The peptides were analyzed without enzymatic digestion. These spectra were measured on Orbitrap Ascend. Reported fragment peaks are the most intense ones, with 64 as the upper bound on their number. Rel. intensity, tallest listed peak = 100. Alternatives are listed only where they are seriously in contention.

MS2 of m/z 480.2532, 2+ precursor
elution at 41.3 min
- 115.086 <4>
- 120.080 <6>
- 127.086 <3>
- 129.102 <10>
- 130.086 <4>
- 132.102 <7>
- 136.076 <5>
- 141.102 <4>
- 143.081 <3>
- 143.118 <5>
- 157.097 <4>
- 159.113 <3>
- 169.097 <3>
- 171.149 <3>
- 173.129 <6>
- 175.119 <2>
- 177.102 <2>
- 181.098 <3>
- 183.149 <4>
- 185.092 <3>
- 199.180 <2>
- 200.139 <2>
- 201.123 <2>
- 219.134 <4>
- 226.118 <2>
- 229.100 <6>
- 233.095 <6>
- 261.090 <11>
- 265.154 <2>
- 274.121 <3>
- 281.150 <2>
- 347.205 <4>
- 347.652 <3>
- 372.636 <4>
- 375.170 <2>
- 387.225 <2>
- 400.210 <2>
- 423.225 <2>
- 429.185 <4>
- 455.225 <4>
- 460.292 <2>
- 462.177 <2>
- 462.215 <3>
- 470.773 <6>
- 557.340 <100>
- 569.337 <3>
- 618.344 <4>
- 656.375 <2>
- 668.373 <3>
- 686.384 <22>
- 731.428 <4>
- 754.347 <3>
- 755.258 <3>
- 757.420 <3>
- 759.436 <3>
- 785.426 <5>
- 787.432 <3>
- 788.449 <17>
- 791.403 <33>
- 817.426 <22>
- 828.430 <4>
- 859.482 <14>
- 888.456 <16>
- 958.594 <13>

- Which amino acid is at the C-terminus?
  That is arginine (R).

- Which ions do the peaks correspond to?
  y5 at 557.34, y6 at 686.38, y7 at 817.43, y8 at 888.46, internal ME at 261.09, internal ME-CO at 233.10, y3 at 347.21, a2 at 115.09, b2 at 143.08, b3 at 274.12, y6-H2O at 668.37, y7-H2O++ at 400.21, y1 at 175.12, y4 at 460.29

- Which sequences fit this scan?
  - AAMEPLTAR [high]

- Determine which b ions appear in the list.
  b2 and b3.

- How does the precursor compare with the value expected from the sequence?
  Theoretical m/z = 480.2526, thus error = +1.3 ppm.